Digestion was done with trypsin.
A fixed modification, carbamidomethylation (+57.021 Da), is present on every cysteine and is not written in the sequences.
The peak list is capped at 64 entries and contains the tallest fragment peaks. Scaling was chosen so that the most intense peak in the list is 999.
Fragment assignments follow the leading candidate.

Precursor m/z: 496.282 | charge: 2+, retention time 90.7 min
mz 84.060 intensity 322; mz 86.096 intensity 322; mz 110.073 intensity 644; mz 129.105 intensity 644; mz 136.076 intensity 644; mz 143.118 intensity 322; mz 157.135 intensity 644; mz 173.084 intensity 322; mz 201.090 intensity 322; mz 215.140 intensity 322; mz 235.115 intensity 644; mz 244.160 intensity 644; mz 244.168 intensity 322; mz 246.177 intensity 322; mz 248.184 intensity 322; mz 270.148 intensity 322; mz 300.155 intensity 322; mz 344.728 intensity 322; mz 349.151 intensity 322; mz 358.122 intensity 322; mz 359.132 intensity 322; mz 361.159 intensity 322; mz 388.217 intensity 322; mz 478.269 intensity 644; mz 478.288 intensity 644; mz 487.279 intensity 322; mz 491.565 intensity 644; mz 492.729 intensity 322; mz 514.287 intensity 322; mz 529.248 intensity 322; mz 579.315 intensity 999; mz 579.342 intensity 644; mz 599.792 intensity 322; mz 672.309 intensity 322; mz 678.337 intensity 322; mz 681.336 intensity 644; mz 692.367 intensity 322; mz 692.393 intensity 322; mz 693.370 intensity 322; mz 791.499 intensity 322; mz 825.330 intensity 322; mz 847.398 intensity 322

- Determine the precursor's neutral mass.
  Mass (neutral) 990.549 Da, computed as (m/z − 1.00728) × 2.

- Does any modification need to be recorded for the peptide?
  None to report.

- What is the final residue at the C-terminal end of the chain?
  Lysine, K.

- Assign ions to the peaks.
  y5 (579.32), immonium H (110.07), y1-18 (129.11), y4 (478.27), immonium L/I (86.10), b2 (201.09), y2 (244.17), b3 (300.16), prec-18^2+ (487.28), b5 (514.29), y6 (692.39), y7 (791.50)

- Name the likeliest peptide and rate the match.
  EAVLTPHPK
Confidence in the match: 0.99

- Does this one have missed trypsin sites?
  No.

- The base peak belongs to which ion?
  m/z 579.315, ion y5, the last 5 residues (TPHPK), charge 1+.

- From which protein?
  NAD(P)H-hydrate epimerase (nnr, A0AAD1DCF9, Helicobacter pylori), residues 336 to 344 (not unique: other genes encoding it, 3).